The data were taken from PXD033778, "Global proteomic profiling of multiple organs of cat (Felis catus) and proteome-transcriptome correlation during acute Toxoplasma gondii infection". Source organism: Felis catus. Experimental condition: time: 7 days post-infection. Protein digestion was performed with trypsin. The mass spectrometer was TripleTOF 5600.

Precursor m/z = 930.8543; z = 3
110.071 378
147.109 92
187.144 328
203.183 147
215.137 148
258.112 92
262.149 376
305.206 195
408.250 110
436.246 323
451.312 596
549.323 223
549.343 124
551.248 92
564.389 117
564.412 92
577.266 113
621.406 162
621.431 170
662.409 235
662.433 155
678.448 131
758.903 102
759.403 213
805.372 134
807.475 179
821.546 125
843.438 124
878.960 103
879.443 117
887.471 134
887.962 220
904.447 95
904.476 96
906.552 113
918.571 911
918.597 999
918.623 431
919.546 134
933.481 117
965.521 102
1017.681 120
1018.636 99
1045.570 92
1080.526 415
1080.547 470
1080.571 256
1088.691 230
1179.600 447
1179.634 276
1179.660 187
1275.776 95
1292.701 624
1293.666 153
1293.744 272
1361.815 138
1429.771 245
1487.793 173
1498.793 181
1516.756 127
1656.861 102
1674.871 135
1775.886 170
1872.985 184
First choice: [iTRAQ8plex]-MLISSEDVLHSWAVPSLGLK[iTRAQ8plex]
P(correct): 99%
Close rivals: none close
Chemical formula: C113[13C]14H208N30[15N]2O35S
Monoisotopic mass: 2789.5611 Da
Intensity explained: 42%
Measured neutral mass: 2789.541 Da
Peak labels:
110.071,imm(H)
408.250,a1
436.246,b1
451.312,y1
549.343,b2
564.412,y2
621.431,y3
662.433,b3
758.903,b11++
821.546,y5
887.471,b13++
918.597,y6
965.521,b6
1017.681,y7
1080.547,b7
1088.691,y8
1179.634,b8
1292.701,b9
1361.815,y10
1429.771,b10
1498.793,b11-H2O
1872.985,b14